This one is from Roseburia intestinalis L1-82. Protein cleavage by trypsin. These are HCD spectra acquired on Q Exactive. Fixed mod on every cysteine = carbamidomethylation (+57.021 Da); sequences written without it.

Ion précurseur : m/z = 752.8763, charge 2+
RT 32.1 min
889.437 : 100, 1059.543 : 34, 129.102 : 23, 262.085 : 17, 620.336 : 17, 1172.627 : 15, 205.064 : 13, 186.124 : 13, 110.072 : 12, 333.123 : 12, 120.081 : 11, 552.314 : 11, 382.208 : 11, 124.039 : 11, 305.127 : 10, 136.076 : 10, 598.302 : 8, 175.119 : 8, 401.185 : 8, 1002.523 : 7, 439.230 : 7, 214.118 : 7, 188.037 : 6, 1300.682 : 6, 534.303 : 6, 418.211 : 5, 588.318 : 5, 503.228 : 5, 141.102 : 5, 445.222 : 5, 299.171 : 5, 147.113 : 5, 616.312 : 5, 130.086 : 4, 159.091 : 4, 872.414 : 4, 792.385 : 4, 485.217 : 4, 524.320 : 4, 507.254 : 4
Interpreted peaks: 889.437 -> y(9) | 1059.543 -> y(11) | 262.085 -> b(3) | 620.336 -> y(6) | 1172.627 -> y(12) | 205.064 -> b(2) | 333.123 -> b(4) | 552.314 -> b(7)-CH4SO | 382.208 -> b(5)-CH4SO | 305.127 -> a(4) | 598.302 -> b(7)-H2O | 175.119 -> y(1) | 1002.523 -> y(10) | 439.230 -> b(6)-CH4SO | 1300.682 -> y(14) | 588.318 -> a(7) | 503.228 -> b(6) | 445.222 -> y(9)^2 | 299.171 -> internal-GALG | 616.312 -> b(7) | 872.414 -> y(9)-NH3 | 792.385 -> y(8) | 485.217 -> b(6)-H2O | 507.254 -> y(5)
Potential peptides:
1) GM[Oxidation]GALGLPGDLSSASR: very high
Modified residues: oxidation on M2 | Chemical formula: C61H105N19O23S | Theoretical neutral mass: 1503.7351 Da | Precursor mass error: +1.9 ppm | Explained intensity: 70% | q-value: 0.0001 | Precursor neutral mass: 1503.738 Da